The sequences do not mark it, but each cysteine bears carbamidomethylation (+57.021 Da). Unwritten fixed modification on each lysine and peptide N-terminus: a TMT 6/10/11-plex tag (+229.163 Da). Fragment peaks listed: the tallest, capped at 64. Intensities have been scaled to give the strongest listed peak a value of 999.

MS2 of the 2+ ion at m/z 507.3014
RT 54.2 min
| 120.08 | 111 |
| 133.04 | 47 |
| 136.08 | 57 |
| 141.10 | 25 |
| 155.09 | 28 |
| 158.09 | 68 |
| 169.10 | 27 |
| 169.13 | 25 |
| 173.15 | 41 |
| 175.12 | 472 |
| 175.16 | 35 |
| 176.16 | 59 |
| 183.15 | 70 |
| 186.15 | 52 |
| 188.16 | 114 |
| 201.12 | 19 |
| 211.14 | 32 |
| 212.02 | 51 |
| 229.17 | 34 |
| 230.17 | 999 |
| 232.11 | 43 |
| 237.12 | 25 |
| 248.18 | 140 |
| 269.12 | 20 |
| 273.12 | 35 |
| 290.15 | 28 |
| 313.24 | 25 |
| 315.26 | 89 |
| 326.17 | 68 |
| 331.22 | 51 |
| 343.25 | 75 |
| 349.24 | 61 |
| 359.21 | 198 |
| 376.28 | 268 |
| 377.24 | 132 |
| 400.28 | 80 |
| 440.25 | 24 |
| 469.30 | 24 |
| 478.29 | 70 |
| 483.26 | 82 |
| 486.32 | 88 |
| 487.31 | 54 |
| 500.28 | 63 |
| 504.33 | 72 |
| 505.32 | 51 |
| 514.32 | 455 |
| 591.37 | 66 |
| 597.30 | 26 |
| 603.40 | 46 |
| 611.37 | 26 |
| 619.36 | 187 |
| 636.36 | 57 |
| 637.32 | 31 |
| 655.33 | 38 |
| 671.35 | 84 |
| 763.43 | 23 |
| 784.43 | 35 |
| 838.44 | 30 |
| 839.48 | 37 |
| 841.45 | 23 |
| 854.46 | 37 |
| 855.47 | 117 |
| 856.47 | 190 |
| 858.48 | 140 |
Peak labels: 175.12: y1 +R, 290.15: y2 +D, 500.28: y4 +PL, 671.35: y6 +GN, 343.25: b1 +I, 400.28: b2 +G, 514.32: b3 +N, 611.37: b4 +P, 839.48: b6 +LD, 158.09: y1-NH3, 273.12: y2-NH3, 483.26: y4-NH3, 597.30: y5-NH3, 315.26: a1, 486.32: a3, 269.12: int(GNP), 326.17: int(PLD), 230.17: whole tag
Sequences that fit:
1. IGNPLDR: confident
Elemental formula: C41[13C]4H77N12[15N]O13 | Precursor error: +1.4 ppm | Taxon: Mus musculus

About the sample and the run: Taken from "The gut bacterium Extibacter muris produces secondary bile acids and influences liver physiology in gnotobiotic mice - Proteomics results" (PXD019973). The analysed material came from Mus musculus. Cleavage enzyme: trypsin. These spectra were measured on Q Exactive HF.